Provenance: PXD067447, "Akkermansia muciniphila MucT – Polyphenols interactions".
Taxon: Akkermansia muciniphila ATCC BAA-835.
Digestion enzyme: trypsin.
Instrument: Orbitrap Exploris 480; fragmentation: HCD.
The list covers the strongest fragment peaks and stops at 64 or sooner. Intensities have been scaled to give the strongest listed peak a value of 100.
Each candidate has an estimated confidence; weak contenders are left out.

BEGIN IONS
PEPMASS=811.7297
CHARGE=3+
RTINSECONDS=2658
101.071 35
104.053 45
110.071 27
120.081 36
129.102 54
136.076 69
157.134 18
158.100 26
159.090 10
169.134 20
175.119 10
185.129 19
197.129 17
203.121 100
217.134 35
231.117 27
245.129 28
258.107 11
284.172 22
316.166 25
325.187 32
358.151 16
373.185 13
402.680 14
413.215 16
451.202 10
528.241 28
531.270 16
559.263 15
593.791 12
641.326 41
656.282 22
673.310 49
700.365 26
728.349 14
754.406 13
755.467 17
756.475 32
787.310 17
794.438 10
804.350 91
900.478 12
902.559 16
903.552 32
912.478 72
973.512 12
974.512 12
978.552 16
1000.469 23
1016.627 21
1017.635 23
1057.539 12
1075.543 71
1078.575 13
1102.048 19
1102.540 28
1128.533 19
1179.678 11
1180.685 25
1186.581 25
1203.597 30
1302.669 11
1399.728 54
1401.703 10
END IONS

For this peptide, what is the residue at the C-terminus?
Lysine, symbol K.

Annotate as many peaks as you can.
y2 284.17 | y3 413.22 | y4 528.24 | y5 641.33 | y6 754.41 | y8 912.48 | y9 1075.54 | y10 1203.60 | y11 1302.67 | y12 1399.73 | y12^2 700.37 | b2 231.12 | y1-H2O 129.10 | y9-H2O 1057.54 | y10-NH3 1186.58 | y10-NH3^2 593.79 | a2 203.12 | internal-VP-CO 169.13 | internal-VP 197.13 | internal-PF-CO 217.13 | internal-PF 245.13 | internal-PFA 316.17 | internal-PVQ 325.19 | internal-GWN 358.15 | internal-PFAG 373.19 | internal-PFAGW 559.26 | internal-PFAGWN 673.31 | Q immonium 101.07 | M immonium 104.05 | H immonium 110.07 | F immonium 120.08 | Y immonium 136.08 | W immonium 159.09

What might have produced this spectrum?
MVPFAGWNMPVQYTGILDEHK
Match confidence: confident, 99%

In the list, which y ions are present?
y2, y3, y4, y5, y6, y8, y9, y10, y11 and y12.

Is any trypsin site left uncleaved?
It has none.